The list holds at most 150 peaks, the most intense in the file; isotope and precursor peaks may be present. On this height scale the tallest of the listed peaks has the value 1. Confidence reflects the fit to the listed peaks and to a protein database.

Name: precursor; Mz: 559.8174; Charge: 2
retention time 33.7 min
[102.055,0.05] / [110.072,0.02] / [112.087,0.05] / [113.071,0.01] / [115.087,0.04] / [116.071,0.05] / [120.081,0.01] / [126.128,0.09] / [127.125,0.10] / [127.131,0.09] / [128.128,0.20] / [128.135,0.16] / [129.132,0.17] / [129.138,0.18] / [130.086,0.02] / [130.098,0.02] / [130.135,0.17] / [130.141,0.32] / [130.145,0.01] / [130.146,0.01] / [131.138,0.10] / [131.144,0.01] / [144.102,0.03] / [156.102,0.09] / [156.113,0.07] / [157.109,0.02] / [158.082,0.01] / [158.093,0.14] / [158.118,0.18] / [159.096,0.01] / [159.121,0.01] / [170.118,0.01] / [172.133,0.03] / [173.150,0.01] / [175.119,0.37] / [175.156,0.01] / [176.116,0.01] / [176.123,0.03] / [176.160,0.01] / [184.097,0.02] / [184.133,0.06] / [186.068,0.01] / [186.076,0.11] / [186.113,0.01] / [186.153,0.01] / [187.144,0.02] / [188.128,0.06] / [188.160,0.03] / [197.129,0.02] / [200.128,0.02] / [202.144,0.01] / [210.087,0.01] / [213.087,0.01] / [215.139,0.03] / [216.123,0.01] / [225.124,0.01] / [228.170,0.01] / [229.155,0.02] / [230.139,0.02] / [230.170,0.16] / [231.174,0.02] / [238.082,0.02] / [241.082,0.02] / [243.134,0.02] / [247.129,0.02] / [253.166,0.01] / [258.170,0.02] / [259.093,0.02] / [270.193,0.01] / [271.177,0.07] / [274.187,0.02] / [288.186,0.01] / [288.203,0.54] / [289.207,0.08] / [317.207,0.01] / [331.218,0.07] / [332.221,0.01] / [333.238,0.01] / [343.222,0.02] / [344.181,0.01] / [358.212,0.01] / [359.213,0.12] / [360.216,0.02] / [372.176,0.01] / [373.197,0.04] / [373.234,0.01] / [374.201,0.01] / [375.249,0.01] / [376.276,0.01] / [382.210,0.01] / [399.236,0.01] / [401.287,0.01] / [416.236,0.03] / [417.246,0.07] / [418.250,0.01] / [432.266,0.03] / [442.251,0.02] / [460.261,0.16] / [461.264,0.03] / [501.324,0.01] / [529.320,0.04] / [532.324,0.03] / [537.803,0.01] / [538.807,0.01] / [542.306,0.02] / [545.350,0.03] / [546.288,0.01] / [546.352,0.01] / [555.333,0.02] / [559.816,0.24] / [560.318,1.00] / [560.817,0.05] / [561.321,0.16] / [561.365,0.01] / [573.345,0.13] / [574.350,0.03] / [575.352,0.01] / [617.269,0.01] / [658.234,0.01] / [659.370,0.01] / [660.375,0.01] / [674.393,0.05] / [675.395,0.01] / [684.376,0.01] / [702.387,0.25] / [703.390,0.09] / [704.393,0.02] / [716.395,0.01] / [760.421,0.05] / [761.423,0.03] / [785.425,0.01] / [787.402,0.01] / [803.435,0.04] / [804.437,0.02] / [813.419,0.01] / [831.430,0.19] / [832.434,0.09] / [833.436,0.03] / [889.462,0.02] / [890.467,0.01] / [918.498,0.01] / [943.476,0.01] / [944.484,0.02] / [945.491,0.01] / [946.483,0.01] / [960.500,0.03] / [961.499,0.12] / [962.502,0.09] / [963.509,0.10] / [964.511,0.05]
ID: [TMT6plex]-ETIEELR (firm, 99%)
Chemical formula: C45[13C]4H84N11[15N]O17
Calculated mass: 1117.6182 Da
Cleavages seen: 6 of 6
From protein: Protein Hook homolog 3 (Hook3, Q8BUK6)
Location: 422-428
Neutral mass: 1117.620 Da
Peak annotations:
102.055 E immonium
112.087 R-NH3 immonium
126.128 reporter
127.125 reporter
127.131 reporter
128.128 reporter
128.135 reporter
129.132 reporter
129.138 reporter
130.135 reporter
130.141 reporter
130.145 reporter
130.146 reporter
131.138 reporter
131.144 reporter
157.109 y1-H2O
158.093 y1-NH3
159.096 y1-NH3 iso1
175.119 y1
176.123 y1 iso1
187.144 internal TI-CO
197.129 internal TI-H2O
215.139 internal TI
225.124 internal IE-H2O
230.170 intact tag
231.174 intact tag iso1
241.082 internal EE-H2O
243.134 internal IE
259.093 internal EE
270.193 y2-H2O
271.177 y2-NH3
288.203 y2
289.207 y2 iso1
331.218 a1
332.221 a1 iso1
344.181 internal TIE
359.213 b1
360.216 b1 iso1
372.176 internal IEE
399.236 y3-H2O
417.246 y3
418.250 y3 iso1
432.266 a2
442.251 b2-H2O
460.261 b2
461.264 b2 iso1
545.350 a3
546.288 y4
546.352 a3 iso1
555.333 b3-H2O
559.816 p(2+)
573.345 b3
574.350 b3 iso1
575.352 b3 iso2
659.370 y5
660.375 y5 iso1
674.393 a4
675.395 a4 iso1
684.376 b4-H2O
702.387 b4
703.390 b4 iso1
704.393 b4 iso2
760.421 y6
761.423 y6 iso1
803.435 a5
804.437 a5 iso1
813.419 b5-H2O
831.430 b5
832.434 b5 iso1
833.436 b5 iso2

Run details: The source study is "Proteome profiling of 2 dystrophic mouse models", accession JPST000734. Species sampled: Mus musculus. Conditions of this sample: strain: C57BL/6 background; material: tibialis anterior muscle; health: mixed: healthy and Duchenne muscular dystrophy models; time: 16 weeks of age; multiplexed genotypes: wild type, mdx, mdx52 (3 mice each); fraction: IEF fraction 29. The protease here was trypsin. Tandem mass spectra were obtained on Q Exactive by means of HCD fragmentation.